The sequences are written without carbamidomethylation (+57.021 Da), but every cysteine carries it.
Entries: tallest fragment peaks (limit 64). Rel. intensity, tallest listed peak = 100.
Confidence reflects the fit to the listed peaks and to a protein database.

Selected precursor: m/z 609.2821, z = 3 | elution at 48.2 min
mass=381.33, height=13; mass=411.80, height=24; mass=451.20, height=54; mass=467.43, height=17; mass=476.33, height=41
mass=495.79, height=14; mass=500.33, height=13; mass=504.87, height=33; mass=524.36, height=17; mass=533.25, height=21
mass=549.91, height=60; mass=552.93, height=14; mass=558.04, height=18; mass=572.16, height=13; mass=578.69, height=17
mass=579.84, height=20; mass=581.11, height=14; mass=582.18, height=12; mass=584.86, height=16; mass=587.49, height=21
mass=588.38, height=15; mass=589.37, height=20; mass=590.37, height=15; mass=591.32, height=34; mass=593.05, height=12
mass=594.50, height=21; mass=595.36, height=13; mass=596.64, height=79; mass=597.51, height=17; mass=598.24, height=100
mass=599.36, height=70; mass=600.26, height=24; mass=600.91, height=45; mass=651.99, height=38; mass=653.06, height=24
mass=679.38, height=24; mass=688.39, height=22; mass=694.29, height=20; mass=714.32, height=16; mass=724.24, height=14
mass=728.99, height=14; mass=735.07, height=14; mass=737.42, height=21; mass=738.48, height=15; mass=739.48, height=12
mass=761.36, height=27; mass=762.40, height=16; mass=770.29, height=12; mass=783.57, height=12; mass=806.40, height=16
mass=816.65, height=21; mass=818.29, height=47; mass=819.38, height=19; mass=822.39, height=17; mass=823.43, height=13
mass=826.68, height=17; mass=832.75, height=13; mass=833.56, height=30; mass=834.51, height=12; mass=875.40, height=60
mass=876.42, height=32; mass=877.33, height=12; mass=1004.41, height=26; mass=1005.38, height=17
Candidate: TLHPGGMQEGGYFFER (high)
PTMs: none; Precursor error: -0.5 ppm; Intensity explained: 39%; Backbone bonds with an ion: 8 of 15; Source protein: Cell migration-inducing and hyaluronan-binding protein (Cemip, Q8BI06); Residues: 167-182; Organism: Mus musculus; Observed mass: 1824.824 Da
Fragment annotation: y5²⁺ at 381.33, b8²⁺ at 411.80, y3 at 451.20, b9²⁺ at 476.33, b10²⁺ at 504.87, b11²⁺ at 533.25, y4 at 598.24, b13²⁺ at 688.39, b7 at 694.29, y5 at 761.36, y5 iso1 at 762.40, y14²⁺ at 806.40, y6 at 818.29, y6 iso1 at 819.38, b8 at 822.39, y7 at 875.40, y7 iso1 at 876.42, y8 at 1004.41, y8 iso1 at 1005.38

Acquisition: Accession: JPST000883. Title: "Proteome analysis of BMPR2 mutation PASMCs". The sample under study is from Mus musculus. Conditions of this sample: material: pulmonary artery smooth muscle cells; genotype: BMPR2 mutant, PERK conditional knockout; treatment: hypoxia. Proteolysis was carried out with trypsin. The experiment used Orbitrap Fusion ETD as its mass spectrometer. MS2 resolution: low (0.5 m/z tolerance).